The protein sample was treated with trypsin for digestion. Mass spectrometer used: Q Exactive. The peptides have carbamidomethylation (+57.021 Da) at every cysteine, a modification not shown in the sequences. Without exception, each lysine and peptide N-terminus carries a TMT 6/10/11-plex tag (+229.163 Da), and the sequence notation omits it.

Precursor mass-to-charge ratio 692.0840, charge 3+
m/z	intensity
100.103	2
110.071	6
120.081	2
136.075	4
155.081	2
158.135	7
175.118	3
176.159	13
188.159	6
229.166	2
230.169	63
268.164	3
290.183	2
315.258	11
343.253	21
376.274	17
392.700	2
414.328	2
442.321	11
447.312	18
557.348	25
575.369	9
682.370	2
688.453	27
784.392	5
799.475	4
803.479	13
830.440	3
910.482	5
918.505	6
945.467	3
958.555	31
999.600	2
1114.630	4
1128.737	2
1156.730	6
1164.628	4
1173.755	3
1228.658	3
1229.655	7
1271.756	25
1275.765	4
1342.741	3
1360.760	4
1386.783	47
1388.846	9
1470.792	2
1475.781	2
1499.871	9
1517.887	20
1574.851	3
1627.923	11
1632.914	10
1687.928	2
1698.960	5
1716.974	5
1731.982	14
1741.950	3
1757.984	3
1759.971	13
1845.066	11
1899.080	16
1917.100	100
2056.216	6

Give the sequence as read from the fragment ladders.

The uncharged mass of the precursor at m/z 692.0840 (3+) is 2073.230 Da.

y ladder as read from the C-terminus, with water plus a proton (19.018) as the base:
y1 376.274: +357.256 = K(+229.16)
y2 447.312: +71.038 = A
y3 575.369: +128.057 = Q
y4 688.453: +113.084 = L/I
y5 803.479: +115.026 = D
y6 918.505: +115.026 = D
y7 1275.765: +357.260 = K(+229.16)
y8 1388.846: +113.081 = L/I
y9 1517.887: +129.041 = E
y10 1632.914: +115.027 = D
y11 1731.982: +99.068 = V
Subtract the last y ion from the whole peptide (MH+): 342.26 = L/I with the terminal +229.16

b series, read from the N-terminus, beginning at a proton (1.007):
b1 343.253: +342.246 = L/I with the terminal +229.16
b2 442.321: +99.068 = V
b3 557.348: +115.027 = D
b5 799.475: +242.127 = possibly E + L/I (order not shown)
b6 1156.730: +357.255 = K(+229.16)
b7 1271.756: +115.026 = D
b8 1386.783: +115.027 = D
b9 1499.871: +113.088 = L/I
b10 1627.923: +128.052 = Q
b11 1698.960: +71.037 = A
Subtract the last b ion from the whole peptide (MH+, less water): 357.27 = K(+229.16)

The peptide matched here is LVDELKDDLQAK; its mass is calculated as 2073.229 Da. The ladders do not distinguish L from I.

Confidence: 0.99
Peak labels:
- 230.169: intact tag
- 315.258: a1
- 343.253: b1
- 376.274: y1
- 414.328: a2
- 442.321: b2
- 447.312: y2
- 557.348: b3
- 575.369: y3
- 688.453: y4
- 799.475: b5
- 803.479: y5
- 918.505: y6
- 1128.737: a6
- 1156.730: b6
- 1271.756: b7
- 1275.765: y7
- 1386.783: b8
- 1388.846: y8
- 1499.871: b9
- 1517.887: y9
- 1627.923: b10
- 1632.914: y10
- 1698.960: b11
- 1731.982: y11